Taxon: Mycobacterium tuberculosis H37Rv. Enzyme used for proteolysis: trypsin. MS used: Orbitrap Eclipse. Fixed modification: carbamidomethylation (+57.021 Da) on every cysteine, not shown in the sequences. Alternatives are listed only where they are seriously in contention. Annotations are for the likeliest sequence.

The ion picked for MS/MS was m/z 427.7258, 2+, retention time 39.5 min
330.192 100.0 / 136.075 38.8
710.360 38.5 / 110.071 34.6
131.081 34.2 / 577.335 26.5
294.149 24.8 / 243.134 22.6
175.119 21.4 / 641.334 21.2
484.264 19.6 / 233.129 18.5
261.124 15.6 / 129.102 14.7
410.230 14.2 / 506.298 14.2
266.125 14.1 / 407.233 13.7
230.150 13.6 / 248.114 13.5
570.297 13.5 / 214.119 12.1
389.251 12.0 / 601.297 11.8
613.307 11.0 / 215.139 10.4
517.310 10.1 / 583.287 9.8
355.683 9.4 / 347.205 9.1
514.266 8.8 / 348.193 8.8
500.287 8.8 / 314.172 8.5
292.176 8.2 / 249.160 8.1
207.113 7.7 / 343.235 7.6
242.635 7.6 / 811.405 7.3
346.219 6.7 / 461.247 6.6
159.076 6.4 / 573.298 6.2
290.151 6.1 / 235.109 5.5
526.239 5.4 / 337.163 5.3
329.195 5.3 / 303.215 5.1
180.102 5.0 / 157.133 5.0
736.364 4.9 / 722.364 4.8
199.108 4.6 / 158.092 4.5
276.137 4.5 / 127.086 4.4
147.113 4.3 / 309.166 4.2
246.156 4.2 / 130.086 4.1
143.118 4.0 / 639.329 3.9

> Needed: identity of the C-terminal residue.
Lysine, i.e. K.

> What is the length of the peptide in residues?
8 residues long.

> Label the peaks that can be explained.
136.08: imm Y, 577.34: y5-CH4SO, 294.15: y2, 641.33: y5, 129.10: y1-H2O, 506.30: y4-CH4SO, 407.23: y3, 230.15: y2-CH4SO, 570.30: y4, 214.12: b3, 343.24: y3-CH4SO, 276.14: y2-H2O, 147.11: y1, 130.09: y1-NH3

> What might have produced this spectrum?
GGVAYIM(ox)K
Estimated confidence: firm
Another precursor seems to contribute: SAGAHPYLTTPEHTAR [z=4] - 159.08: b2, 175.12: y1, 246.16: y2, 347.21: y3, 484.26: y4, 613.31: y5, 710.36: y6, 811.41: y7